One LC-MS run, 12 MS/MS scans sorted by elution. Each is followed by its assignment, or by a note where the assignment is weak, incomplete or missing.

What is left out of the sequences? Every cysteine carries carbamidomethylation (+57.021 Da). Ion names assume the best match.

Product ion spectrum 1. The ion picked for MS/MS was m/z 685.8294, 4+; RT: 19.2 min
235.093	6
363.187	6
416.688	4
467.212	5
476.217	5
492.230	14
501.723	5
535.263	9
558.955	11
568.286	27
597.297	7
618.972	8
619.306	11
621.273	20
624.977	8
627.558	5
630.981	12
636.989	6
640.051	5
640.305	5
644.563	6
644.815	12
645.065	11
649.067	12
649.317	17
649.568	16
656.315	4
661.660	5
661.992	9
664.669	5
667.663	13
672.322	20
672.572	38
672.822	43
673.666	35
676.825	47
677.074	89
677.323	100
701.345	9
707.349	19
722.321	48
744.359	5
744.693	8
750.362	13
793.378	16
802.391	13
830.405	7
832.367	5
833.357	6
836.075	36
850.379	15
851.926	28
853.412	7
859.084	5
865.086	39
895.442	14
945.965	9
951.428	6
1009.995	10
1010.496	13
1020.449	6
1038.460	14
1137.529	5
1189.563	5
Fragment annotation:
235.093: y2
363.187: y3
492.230: y4
621.273: y5
722.321: y6
850.379: y7
951.428: y8
476.217: y8++
1038.460: y9
1137.529: y10
802.391: b15++
535.263: b15+++
851.926: b16++
568.286: b16+++
895.442: b17++
597.297: b17+++
945.965: b18++
630.981: b18+++
1009.995: b19++
673.666: b19+++
707.349: b20+++
750.362: b21+++
1189.563: b22++
793.378: b22+++
836.075: b23+++
865.086: b24+++
832.367: y7-H2O
833.357: y7-NH3
416.688: y7-H2O++
467.212: y8-H2O++
1020.449: y9-H2O
1010.496: b19++ M+1
Leading candidate: ALKEGSRDSADKDMVVSTQTEEKSE
Est. probability: 90%

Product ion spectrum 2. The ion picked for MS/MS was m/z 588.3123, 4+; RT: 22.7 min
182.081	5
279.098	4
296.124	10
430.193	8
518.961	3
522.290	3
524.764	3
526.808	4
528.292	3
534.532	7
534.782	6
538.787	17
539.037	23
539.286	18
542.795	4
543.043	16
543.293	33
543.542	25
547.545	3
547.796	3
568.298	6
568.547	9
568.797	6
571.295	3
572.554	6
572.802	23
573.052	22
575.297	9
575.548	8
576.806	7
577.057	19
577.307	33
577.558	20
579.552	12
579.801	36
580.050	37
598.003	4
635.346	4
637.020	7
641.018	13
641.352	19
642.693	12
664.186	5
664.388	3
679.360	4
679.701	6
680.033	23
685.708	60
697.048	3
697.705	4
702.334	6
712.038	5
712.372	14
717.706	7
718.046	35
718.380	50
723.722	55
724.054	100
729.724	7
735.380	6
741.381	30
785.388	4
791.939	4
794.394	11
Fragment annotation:
182.081: y1
296.124: y2
598.003: y15+++
641.018: y16+++
679.360: y17+++
717.706: y18+++
741.381: y19+++
430.193: b4
642.693: b17+++
685.708: b18+++
723.722: b19+++
279.098: y2-NH3
641.352: y16+++ M+1
679.701: y17+++ M+1
724.054: b19+++ M+1
Leading candidate: KADDEQLKKKVEAKNSLENY
Est. probability: 90%

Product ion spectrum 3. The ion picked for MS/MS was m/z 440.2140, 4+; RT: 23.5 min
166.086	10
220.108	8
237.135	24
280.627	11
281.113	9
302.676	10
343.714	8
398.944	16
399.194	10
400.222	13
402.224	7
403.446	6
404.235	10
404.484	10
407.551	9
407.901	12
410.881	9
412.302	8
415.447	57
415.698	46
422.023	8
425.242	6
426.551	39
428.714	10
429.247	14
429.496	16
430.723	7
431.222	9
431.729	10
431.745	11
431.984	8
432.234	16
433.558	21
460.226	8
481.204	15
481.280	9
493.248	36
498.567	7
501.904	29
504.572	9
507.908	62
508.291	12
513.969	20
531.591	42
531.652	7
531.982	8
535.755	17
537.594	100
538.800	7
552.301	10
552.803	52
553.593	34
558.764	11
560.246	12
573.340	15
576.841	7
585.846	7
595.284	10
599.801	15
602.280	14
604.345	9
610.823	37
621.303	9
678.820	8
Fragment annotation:
166.086: y1
281.113: y2
560.246: y5
280.627: y5++
426.551: y12+++
507.908: y14+++
553.593: y15+++
415.447: y15++++
237.135: b2
481.204: b4
535.755: b10++
599.801: b11++
493.248: b14+++
531.591: b15+++
415.698: y15++++ M+1
Leading candidate: VHEDYARAGAKAAHDF
Est. probability: 90%

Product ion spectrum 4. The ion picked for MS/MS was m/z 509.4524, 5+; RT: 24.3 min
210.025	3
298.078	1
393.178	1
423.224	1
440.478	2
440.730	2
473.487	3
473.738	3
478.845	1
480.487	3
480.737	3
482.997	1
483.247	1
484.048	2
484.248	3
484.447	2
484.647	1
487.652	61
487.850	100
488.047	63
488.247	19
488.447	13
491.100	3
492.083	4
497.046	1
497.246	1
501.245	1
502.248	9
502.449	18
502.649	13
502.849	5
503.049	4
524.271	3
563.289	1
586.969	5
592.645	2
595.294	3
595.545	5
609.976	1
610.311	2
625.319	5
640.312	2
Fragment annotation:
423.224: y3
524.271: y4
625.319: y5
393.178: y6++
563.289: b14+++
586.969: b15+++
640.312: b16+++
Leading candidate: M(ox)DRAKEERERGVTIACTTKEF
Est. probability: 90%

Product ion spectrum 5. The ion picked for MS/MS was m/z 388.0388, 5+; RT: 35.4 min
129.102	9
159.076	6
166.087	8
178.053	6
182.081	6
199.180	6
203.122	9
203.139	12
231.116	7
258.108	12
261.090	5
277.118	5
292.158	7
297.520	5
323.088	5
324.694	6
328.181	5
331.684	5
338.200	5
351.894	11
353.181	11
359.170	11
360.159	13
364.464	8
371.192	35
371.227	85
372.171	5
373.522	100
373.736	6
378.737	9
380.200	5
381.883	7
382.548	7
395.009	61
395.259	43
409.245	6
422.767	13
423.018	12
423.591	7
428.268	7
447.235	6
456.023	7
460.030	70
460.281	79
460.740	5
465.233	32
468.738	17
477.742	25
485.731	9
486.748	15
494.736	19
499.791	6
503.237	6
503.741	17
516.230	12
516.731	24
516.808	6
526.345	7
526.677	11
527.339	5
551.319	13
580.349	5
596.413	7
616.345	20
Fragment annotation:
378.737: y7++
428.268: y8++
527.339: y10++
351.894: y10+++
526.345: y15+++
231.116: b2
360.159: b3
203.122: a2
526.677: y15+++ M+1
Leading candidate: VMEPKVAKVVVPKDAVKV
Est. probability: 90%

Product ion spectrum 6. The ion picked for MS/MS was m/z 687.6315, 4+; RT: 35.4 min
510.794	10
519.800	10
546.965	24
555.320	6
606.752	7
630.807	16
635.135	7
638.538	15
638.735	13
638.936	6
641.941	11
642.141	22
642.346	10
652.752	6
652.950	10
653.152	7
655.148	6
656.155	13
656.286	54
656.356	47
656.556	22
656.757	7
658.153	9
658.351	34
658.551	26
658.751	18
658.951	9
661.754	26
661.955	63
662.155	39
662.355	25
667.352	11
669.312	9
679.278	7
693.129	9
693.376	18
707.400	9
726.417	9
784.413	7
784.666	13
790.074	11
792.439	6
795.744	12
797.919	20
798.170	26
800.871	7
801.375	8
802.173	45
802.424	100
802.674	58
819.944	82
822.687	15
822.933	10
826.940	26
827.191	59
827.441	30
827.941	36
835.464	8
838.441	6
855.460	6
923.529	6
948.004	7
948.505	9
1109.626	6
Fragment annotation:
819.944: y15++
546.965: y15+++
855.460: y16++
948.004: y18++
519.800: b10++
1109.626: b11
555.320: b11++
510.794: b10-H2O++
948.505: y18++ M+1
Leading candidate: EAVKVQVVNAAPAADKPKQVSEAERL
Est. probability: 40%

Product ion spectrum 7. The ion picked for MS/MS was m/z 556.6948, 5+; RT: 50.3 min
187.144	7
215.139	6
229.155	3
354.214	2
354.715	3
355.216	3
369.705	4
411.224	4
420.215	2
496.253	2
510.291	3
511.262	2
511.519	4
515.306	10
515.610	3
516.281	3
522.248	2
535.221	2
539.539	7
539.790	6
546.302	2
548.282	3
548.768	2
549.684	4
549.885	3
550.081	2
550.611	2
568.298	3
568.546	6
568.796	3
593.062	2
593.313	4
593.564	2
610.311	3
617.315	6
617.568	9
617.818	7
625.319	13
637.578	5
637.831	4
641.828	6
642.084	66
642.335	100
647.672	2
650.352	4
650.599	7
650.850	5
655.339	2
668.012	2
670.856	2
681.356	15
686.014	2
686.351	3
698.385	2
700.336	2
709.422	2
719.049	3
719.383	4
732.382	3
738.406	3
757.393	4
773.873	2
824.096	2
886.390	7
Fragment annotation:
411.224: y3
510.291: y4
625.319: y5
738.406: y6
369.705: y6++
215.139: b2
681.356: b20+++
719.049: b21+++
757.393: b22+++
824.096: b24+++
568.298: y11-H2O++
568.796: y11-NH3++
420.215: b8-NH3++
548.768: b10-NH3++
187.144: a2
719.383: b21+++ M+1
Leading candidate: TLVGEEAREQAAKDKSSAAVIDVTKY
Est. probability: 60%

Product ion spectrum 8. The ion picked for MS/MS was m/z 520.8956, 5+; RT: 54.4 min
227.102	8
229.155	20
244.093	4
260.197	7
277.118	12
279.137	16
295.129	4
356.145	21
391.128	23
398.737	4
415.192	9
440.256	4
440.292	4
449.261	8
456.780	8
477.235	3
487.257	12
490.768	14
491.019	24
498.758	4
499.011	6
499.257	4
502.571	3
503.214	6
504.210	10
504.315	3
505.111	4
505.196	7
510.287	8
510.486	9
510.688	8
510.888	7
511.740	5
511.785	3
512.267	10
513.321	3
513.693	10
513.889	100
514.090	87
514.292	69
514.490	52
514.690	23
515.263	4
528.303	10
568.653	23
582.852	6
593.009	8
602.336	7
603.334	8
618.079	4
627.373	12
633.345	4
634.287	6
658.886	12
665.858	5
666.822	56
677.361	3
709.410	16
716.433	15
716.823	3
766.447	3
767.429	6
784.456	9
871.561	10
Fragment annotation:
767.429: y13++
568.653: y15+++
602.336: y16+++
398.737: b7++
449.261: b8++
440.256: b8-H2O++
Leading candidate: IRVAIDQTGIATTDRLKPERAIY
Est. probability: 60%

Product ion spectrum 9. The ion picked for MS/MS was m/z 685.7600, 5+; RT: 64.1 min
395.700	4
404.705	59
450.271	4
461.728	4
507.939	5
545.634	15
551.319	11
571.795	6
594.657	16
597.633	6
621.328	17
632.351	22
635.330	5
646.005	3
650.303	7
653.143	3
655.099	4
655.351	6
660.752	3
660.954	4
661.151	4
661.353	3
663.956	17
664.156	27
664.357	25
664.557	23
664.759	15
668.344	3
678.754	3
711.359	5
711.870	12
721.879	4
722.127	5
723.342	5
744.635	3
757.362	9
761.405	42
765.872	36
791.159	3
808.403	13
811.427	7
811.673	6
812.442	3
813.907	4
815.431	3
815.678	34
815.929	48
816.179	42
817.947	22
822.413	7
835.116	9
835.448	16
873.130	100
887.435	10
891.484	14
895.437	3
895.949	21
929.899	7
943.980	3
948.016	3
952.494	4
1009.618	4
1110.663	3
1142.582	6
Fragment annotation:
450.271: y4
551.319: y5
808.403: y7
404.705: y7++
461.728: y8++
765.872: y14++
822.413: y15++
895.949: y16++
597.633: y16+++
952.494: y17++
635.330: y17+++
711.870: b14++
761.405: b15++
507.939: b15+++
817.947: b16++
545.634: b16+++
891.484: b17++
594.657: b17+++
948.016: b18++
632.351: b18+++
835.116: b24+++
873.130: b25+++
395.700: y7-H2O++
757.362: y14-NH3++
813.907: y15-NH3++
887.435: y16-NH3++
943.980: y17-NH3++
835.448: b24+++ M+1
Leading candidate: AGRVEQGVVKPGDEVIFLPTHTTANPCTGKVF
Est. probability: 90%

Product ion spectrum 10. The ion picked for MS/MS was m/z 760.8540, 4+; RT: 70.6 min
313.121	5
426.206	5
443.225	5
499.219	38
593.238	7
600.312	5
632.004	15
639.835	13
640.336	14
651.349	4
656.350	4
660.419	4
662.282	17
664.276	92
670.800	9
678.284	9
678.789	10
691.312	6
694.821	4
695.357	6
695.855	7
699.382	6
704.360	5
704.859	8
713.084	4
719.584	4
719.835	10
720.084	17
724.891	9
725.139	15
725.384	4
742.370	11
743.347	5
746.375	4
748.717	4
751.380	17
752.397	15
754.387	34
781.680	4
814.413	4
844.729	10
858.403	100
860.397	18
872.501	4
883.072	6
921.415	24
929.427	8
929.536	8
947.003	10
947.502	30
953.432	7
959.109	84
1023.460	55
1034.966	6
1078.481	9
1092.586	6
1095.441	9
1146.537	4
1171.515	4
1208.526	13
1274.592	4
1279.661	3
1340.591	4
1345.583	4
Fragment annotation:
1034.966: y17++
1078.481: y18++
1171.515: y20++
600.312: b6
699.382: b7
814.413: b8
443.225: b9++
844.729: b23+++
883.072: b24+++
921.415: b25+++
959.109: b26+++
Leading candidate: RSIDAGVDASDDQQDITRGREM(ox)VDDLF
Est. probability: 90%

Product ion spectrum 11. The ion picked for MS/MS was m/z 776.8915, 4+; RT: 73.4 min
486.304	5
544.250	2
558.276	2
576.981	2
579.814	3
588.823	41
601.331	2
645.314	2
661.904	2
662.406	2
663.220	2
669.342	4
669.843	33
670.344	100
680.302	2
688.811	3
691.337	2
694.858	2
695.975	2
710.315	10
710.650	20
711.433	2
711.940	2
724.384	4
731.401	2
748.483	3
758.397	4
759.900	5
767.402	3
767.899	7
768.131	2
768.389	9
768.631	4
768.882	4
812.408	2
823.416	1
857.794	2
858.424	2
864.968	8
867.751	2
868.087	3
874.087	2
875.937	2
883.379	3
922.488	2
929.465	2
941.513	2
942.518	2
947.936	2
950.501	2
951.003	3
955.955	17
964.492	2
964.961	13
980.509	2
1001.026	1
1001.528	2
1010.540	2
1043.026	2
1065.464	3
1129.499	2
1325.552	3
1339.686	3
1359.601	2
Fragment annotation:
486.304: y4
601.331: y5
942.518: y8
588.823: y10++
724.384: y13++
759.900: y14++
864.968: y16++
576.981: y16+++
950.501: y18++
1001.026: y19++
688.811: b13++
964.961: b19++
579.814: y10-H2O++
544.250: b10-NH3++
1359.601: b13-NH3
680.302: b13-NH3++
955.955: b19-H2O++
691.337: int PHELVD
951.003: y18++ M+1
1001.528: y19++ M+1
Leading candidate: QSGM(ox)DSVRNLTGNPIAGVDPHELVDTRPL
Est. probability: 90%

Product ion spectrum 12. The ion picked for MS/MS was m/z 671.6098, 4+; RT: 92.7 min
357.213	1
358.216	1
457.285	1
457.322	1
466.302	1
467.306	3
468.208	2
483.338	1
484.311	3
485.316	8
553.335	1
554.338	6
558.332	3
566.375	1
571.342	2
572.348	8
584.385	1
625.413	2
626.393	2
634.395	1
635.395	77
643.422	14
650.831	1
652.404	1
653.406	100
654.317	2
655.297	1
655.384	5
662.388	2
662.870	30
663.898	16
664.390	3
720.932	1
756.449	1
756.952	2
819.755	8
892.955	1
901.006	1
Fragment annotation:
664.390: y11++
720.932: y12++
756.449: y13++
819.755: y21+++
655.384: y11-H2O++
756.952: y13++ M+1
Leading candidate: LIECRGQDEAALQSRIEEVVRVL
Est. probability: 60%

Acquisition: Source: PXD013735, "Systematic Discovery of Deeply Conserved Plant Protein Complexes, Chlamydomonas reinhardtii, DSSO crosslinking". In terms of species, the sample is from Chlamydomonas reinhardtii. Sample conditions: run type: fraction series; strain: UTEX 90; material: whole-cell native extract; treatment: DSSO crosslinking (0.5 mM, 1 hour); extract: size exclusion chromatography fraction of native extract; fraction: SEC fraction 14. Protein cleavage by chymotrypsin. Instrument = Orbitrap Fusion Lumos; fragmentation = CID.